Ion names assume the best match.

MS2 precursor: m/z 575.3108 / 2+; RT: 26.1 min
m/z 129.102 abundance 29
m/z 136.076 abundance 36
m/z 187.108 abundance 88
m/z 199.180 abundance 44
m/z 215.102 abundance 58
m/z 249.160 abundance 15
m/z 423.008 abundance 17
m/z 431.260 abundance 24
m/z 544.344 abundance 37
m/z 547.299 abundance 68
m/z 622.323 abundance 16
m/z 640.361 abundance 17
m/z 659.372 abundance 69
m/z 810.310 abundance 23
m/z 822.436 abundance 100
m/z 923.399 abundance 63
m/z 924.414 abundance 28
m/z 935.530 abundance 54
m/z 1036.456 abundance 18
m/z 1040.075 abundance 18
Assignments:
mz,ion
431.26,y5
544.34,y6
659.37,y7
822.44,y8
215.10,b2
129.10,y1-H2O
187.11,a2
136.08,Imm-Y
Proposed sequence: DVIYDIGGGIK 0.99
Chemical formula: C52H84N12O17
Calculated monoisotopic mass: 1148.6077 Da
Error: -0.6 ppm
Share of listed intensity explained: 54%
Bonds covered: 5 of 10
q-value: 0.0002
Precursor neutral mass: 1148.607 Da
Residues whose order the peaks leave open: D1-V2, G7-K11

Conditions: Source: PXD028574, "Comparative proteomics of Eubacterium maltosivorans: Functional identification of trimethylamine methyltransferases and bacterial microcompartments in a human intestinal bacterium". Source organism: Eubacterium maltosivorans. The sample: material: cells; medium: basal medium with 2.5 g/L peptone and 2.5 g/L yeast extract; time: late exponential phase. Proteins were subjected to digestion with trypsin. For these measurements the instrument was Orbitrap Exploris 480 and fragmentation was done by HCD.